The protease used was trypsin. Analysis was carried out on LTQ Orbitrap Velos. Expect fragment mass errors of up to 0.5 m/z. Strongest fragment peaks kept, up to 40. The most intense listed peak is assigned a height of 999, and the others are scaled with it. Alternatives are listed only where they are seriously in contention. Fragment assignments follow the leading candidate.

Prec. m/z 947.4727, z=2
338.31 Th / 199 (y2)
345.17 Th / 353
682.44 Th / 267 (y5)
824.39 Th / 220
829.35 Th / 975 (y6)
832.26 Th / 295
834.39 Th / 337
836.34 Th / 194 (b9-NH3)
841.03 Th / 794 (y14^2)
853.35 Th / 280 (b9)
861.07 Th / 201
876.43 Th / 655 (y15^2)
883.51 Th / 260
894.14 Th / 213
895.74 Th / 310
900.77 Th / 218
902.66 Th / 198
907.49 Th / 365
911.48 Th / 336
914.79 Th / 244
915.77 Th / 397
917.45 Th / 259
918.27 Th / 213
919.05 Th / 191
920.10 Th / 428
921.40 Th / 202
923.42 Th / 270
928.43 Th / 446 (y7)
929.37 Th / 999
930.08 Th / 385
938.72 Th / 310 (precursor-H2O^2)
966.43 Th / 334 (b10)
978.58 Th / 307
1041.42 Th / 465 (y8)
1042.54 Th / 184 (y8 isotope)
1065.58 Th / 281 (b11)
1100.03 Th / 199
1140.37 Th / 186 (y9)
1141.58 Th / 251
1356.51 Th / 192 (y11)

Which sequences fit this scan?
AAAPVQSEVLVM(ox)QSEYR (almost certain, 99%)